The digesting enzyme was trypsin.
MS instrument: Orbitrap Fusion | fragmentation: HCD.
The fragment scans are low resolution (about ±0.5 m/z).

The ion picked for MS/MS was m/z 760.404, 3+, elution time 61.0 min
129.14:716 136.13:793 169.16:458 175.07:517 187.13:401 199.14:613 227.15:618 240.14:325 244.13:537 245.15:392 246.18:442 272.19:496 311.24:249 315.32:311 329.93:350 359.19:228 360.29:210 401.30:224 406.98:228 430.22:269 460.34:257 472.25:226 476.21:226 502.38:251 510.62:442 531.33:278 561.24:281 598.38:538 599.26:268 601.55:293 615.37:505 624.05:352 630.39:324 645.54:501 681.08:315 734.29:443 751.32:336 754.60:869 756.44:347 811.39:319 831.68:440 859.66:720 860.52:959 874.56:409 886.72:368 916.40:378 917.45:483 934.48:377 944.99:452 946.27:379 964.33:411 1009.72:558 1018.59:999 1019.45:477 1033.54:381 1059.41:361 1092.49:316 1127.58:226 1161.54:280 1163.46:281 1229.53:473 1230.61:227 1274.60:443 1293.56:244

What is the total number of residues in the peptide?
It has 20 residues.

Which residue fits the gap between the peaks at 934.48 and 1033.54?
The peaks are 99.06 apart, matching valine (V) with residue mass 99.07.

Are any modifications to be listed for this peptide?
None to report.

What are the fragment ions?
{"Y immonium": 136.13, "y1": 175.07, "b2": 244.13, "b6++": 329.93, "b4-H2O": 430.22, "b5": 561.24, "y11++": 624.05, "prec-H2O+++": 754.60, "y14++": 811.39, "b16++": 917.45, "b8": 934.48, "y17++": 944.99, "b18++": 1009.72, "y18++": 1018.59, "b9": 1033.54}

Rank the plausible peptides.
SRFGLPIYVPEREASMLASR
Confidence: 99%